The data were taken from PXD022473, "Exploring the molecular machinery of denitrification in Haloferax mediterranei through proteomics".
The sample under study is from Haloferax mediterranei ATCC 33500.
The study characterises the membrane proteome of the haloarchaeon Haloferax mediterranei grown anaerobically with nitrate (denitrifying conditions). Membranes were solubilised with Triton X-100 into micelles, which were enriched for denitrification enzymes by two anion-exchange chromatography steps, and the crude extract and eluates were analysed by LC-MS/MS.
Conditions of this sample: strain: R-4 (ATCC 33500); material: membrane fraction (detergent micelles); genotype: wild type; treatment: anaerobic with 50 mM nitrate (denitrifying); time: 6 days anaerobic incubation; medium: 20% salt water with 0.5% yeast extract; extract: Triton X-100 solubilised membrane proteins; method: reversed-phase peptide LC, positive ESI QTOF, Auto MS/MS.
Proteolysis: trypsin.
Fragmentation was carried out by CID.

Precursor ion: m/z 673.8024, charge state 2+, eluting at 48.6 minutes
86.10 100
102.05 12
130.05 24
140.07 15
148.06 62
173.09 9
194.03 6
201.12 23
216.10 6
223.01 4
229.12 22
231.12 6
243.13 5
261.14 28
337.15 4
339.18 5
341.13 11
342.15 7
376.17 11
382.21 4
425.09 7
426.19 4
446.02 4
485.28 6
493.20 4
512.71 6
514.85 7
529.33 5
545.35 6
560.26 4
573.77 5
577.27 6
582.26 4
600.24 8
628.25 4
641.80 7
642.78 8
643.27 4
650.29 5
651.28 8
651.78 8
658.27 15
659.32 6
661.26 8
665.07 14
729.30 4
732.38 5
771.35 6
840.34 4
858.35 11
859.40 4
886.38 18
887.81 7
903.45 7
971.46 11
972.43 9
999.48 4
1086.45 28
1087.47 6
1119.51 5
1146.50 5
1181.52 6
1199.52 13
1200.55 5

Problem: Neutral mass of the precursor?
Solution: That works out to 1345.590 Da: (m/z − 1.00728) × 2.

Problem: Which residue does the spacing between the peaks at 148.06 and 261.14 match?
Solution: A difference of 113.08 is observed; it matches leucine or isoleucine (L/I), residue mass 113.08.

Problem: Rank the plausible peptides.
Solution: AEPGADSTEIDIE
Match confidence: almost certain, 99%
Close rivals: none

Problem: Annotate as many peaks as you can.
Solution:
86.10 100 imm L/I
102.05 12 imm E
130.05 24 y1-H2O
140.07 15 unknown
148.06 62 y1
173.09 9 a2
194.03 6 unknown
201.12 23 internal-ID-CO
216.10 6 unknown
223.01 4 unknown
229.12 22 internal-ID
231.12 6 unknown
243.13 5 y2-H2O
261.14 28 y2
337.15 4 b4-H2O
339.18 5 unknown
341.13 11 unknown
342.15 7 unknown
376.17 11 y3
382.21 4 unknown
425.09 7 unknown
426.19 4 b5
446.02 4 unknown
485.28 6 unknown
493.20 4 unknown
512.71 6 unknown
514.85 7 unknown
529.33 5 unknown
545.35 6 unknown
560.26 4 unknown
573.77 5 unknown
577.27 6 unknown
582.26 4 unknown
600.24 8 unknown
628.25 4 b7
641.80 7 unknown
642.78 8 unknown
643.27 4 unknown
650.29 5 unknown
651.28 8 unknown
651.78 8 unknown
658.27 15 unknown
659.32 6 unknown
661.26 8 unknown
665.07 14 unknown
729.30 4 b8
732.38 5 unknown
771.35 6 unknown
840.34 4 b9-H2O
858.35 11 b9
859.40 4 unknown
886.38 18 unknown
887.81 7 unknown
903.45 7 unknown
971.46 11 unknown
972.43 9 unknown
999.48 4 unknown
1086.45 28 b11
1087.47 6 unknown
1119.51 5 unknown
1146.50 5 y11
1181.52 6 b12-H2O
1199.52 13 b12
1200.55 5 unknown